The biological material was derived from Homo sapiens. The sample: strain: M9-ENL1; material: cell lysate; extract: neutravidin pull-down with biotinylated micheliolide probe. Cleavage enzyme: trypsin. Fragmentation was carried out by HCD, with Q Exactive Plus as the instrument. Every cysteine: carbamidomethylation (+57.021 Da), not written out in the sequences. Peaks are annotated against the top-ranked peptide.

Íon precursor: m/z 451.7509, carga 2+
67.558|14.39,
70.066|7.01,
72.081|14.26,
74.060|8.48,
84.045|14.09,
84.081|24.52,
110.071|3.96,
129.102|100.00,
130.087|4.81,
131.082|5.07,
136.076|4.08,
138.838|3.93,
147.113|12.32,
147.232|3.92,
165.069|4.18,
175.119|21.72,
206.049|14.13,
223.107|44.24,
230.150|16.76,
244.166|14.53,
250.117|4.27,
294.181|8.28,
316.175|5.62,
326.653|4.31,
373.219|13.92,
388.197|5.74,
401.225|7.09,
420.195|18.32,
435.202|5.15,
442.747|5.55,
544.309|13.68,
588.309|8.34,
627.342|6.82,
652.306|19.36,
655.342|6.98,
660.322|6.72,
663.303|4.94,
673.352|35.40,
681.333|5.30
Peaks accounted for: 147.113 y1 | 244.166 y2 | 544.309 y6 | 673.352 y7 | 401.225 y8++ | 230.150 b2 | 129.102 y1-H2O | 130.087 y1-NH3 | 655.342 y7-H2O | 74.060 a1 | 442.747 precursor-H2O++ | 70.066 imm P | 72.081 imm V | 84.045 imm E-H2O | 84.081 imm K-NH3
Proposed peptide: TKEGVGSPK (prob. 99%)
Mods: none
Theoretical neutral mass: 901.4869 Da
Precursor mass error: +0.4 ppm
Backbone bonds with an ion: 5 of 8
From protein: E3 ubiquitin-protein ligase UBR4 (UBR4, Q5T4S7)
Residues: 451-459
Observed mass: 901.487 Da
Residues whose order the peaks leave open: G4-S7